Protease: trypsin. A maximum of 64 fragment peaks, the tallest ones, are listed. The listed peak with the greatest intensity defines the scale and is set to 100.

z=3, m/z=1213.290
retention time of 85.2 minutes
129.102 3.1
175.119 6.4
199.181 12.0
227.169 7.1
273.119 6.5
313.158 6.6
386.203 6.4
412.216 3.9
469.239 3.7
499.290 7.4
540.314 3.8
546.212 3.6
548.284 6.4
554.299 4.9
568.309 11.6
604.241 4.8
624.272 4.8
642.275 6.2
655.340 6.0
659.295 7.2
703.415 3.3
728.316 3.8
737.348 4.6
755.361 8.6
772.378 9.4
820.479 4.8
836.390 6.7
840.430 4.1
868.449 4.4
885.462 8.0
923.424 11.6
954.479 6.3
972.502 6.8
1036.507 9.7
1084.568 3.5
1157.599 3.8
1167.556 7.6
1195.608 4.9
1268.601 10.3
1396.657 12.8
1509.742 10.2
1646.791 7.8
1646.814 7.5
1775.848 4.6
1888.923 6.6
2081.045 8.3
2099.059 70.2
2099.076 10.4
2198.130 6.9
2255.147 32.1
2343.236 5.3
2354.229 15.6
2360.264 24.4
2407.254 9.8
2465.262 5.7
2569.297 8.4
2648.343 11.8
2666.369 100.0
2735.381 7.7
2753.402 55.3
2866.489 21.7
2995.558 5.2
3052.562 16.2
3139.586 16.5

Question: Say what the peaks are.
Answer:
- y1, 175.119
- y4, 548.284
- y7, 836.390
- y8, 923.424
- y9, 1036.507
- y10, 1167.556
- y11, 1268.601
- y12, 1396.657
- y13, 1509.742
- y14, 1646.791
- y15, 1775.848
- y16, 1888.923
- y18, 2099.059
- y19, 2198.130
- y20, 2255.147
- y21, 2354.229
- y23, 2569.297
- y24, 2666.369
- y25, 2753.402
- y26, 2866.489
- y27, 2995.558
- y28, 3052.562
- y29, 3139.586
- b5, 499.290
- b8, 772.378
- b9, 885.462
- b10, 972.502
- y18-H2O, 2081.045
- y22-NH3, 2465.262
- y24-H2O, 2648.343
- y25-H2O, 2735.381
- b6-H2O, 568.309
- b9-NH3, 868.449
- b10-H2O, 954.479
- a2, 199.181
- internal SNA, 273.119
- internal ISNA, 386.203
- internal PSQVG, 469.239
- internal PIIEHL, 703.415

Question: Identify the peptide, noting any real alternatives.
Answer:
  LISNASGELSPSQVGVPIIEHLQTMLSSSNPFER | firm